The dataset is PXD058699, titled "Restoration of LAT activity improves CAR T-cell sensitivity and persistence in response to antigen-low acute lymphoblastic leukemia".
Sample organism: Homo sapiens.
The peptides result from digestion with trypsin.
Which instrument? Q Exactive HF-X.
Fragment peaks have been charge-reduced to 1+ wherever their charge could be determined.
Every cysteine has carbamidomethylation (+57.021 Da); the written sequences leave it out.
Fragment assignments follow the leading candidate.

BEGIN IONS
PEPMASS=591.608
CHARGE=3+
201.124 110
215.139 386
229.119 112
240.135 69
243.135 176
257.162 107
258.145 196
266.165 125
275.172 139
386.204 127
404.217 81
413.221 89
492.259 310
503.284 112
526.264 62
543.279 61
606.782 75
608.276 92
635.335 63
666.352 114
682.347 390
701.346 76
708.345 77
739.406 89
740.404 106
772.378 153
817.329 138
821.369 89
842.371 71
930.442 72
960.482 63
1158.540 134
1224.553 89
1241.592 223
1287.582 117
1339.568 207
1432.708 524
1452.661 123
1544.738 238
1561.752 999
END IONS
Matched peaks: 201.124 = internal VE-CO; 215.139 = a(2); 229.119 = internal VE; 243.135 = b(2); 257.162 = y(2)-H2O; 258.145 = y(2)-NH3; 275.172 = y(2); 386.204 = y(3)-H2O; 404.217 = y(3); 503.284 = y(4); 666.352 = y(5); 682.347 = y(11)^2+; 821.369 = y(13)-H2O^2+; 1432.708 = y(12)-H3PO4; 1561.752 = y(13)-H3PO4
Candidates, best first: {"IES[+79.9663]PERTDVYVEQK": "99%"}
Modifications: phosphorylation on S3; Formula: C73H118N19O30P; Calculated mass: 1771.8030 Da; Bonds covered: 6 of 13; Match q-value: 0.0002; Protein's organism: Homo sapiens; Stretches of unproven order: I1-E2, P4-V9, Q13-K14